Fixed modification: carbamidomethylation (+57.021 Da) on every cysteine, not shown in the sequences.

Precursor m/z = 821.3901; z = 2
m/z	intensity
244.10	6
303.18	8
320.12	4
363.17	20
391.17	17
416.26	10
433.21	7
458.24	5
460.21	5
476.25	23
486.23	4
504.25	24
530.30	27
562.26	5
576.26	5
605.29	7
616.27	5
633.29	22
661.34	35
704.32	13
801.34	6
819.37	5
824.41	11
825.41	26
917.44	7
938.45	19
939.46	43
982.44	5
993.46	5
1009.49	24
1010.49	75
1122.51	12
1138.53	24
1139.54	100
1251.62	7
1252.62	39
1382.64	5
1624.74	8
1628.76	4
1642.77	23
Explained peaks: 303.18 y2 +QR | 416.26 y3 +L | 530.30 y4 +N | 661.34 y5 +M | 824.41 y6 +Y | 938.45 y7 +N | 1009.49 y8 +A | 1138.53 y9 +E | 1251.62 y10 +L | 244.10 b3 +AGD | 391.17 b4 +F | 504.25 b5 +L | 633.29 b6 +E | 704.32 b7 +A | 486.23 b5-18 | 801.34 b8-17 | 363.17 a4 | 476.25 a5 | 605.29 a6 | 320.12 int. GDF
Proposed peptide: AGDFLEANYMNLQR, probability 0.99
Modifications: none | Molecular formula: C71H108N20O23S | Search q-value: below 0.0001 | Order taken from the database: A1-D3, Q13-R14

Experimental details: Organism of origin: Homo sapiens. For digestion, trypsin was used. The instrument in this experiment was maXis.